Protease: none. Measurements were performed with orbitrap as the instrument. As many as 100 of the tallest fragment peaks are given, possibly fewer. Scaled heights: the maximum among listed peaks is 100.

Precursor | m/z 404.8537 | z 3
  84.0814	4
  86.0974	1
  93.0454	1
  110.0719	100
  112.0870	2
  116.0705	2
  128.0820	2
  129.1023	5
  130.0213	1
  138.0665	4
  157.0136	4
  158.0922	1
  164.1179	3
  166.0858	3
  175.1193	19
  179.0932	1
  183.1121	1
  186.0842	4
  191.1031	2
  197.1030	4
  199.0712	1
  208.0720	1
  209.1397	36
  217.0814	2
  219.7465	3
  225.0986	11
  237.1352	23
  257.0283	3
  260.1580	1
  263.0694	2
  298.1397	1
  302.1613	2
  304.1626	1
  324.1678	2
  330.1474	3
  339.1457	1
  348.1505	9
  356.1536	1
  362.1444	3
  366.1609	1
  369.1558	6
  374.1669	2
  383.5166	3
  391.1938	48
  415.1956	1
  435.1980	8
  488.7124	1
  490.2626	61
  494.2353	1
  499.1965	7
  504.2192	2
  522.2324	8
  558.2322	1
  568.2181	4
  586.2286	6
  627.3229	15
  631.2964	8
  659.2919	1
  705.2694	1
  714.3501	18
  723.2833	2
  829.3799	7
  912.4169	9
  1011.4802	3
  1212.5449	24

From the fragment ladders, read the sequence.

Precursor neutral mass is 1211.539 Da (m/z 404.8537, charge state 3+).

y ions read from the C-terminal end; the starting point is water plus a proton (19.018):
y1 175.1193: +156.1015 = R
y2 304.1626: +129.0433 = E
y3 391.1938: +87.0312 = S
y4 490.2626: +99.0688 = V
y5 627.3229: +137.0603 = H
y6 714.3501: +87.0272 = S
y7 829.3799: +115.0298 = D
Intact peptide (MH+) less the final y ion: 383.17 = a gap, not read here

b series from the N-terminal end, starting value H+ (1.007):
b2 237.1352: +236.1279 = maybe H + V; order not shown
b4 499.1965: +262.0613 = maybe D + M(+15.99), or M + M; order not shown
b5 586.2286: +87.0321 = S
b6 723.2833: +137.0547 = H

Given the precursor mass, the b ion at 237.1352 and the y ion at 829.3799 break bonds that are 147.04 apart: M(+15.99)

What the steps support is <gap 236.1279>M[+15.9949]DSHVSER; they leave the rest open.

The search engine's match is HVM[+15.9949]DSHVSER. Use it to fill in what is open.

HV weighs 236.127, for the gap of 236.1279.
Whole peptide: calculated 1211.535 Da, measured 1211.539.

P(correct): 0.99
Annotation:
imm. H	110.07
y(4)	490.26
y(3)	391.19
a(2)	209.14
prec	1212.54
b(2)	237.14
y(1)	175.12
y(6)	714.35
y(5)	627.32
internal SH	225.10
y(8)-CH4SO	912.42
b(4)-CH4SO	435.20
b(5)-CH4SO	522.23
y(7)	829.38
b(4)	499.20
b(5)	586.23
b(5)-H2O	568.22
internal SH-CO	197.10
b(6) 2+	362.14
y(9)-CH4SO	1011.48
imm. R-NH3	112.09
internal SE	217.08
y(3)-NH3	374.17
internal SHV	324.17
b(6)	723.28
internal M[+15.9949]D	263.07
b(6)-CH4SO	659.29
y(2)	304.16
a(5)	558.23
y(7) 2+	415.20
y(8) 2+	488.71
y(1)-NH3	158.09
b(3)-H2O	366.16
b(6)-H2O	705.27
internal SE-H2O	199.07